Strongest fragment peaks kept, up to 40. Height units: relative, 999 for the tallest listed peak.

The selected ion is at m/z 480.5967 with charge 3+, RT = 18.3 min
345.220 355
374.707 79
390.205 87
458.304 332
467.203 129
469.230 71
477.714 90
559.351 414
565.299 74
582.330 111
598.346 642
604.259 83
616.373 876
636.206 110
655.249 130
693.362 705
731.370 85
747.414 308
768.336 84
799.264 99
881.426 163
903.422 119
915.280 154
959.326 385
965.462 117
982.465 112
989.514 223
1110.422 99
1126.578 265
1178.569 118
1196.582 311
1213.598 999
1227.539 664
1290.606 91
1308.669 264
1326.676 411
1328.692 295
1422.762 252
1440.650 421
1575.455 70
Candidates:
#1 LISHNQMGTIIGR (firm)
Theoretical neutral mass: 1438.7715 Da
Explained intensity: 57%
Backbone bonds with an ion: 10 of 12
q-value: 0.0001
Taxon: Periconia digitata
Peptide ends: one end was not made by the enzyme
Fragment assignments: 345.220 -> y3, 458.304 -> y4, 559.351 -> y5, 616.373 -> y6, 747.414 -> y7, 989.514 -> y9, 1126.578 -> y10, 1213.598 -> y11, 1326.676 -> y12, 565.299 -> b5, 693.362 -> b6, 881.426 -> b8, 982.465 -> b9, 1196.582 -> y11-17, 1308.669 -> y12-18, 965.462 -> b9-17

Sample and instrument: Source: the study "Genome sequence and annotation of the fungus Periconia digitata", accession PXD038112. Organism(s): Periconia digitata. Recorded for this sample: strain: Y3 (CNCM I-4278); material: mycelium. The proteins had been digested by trypsin. What were the spectra measured on? timsTOF Pro.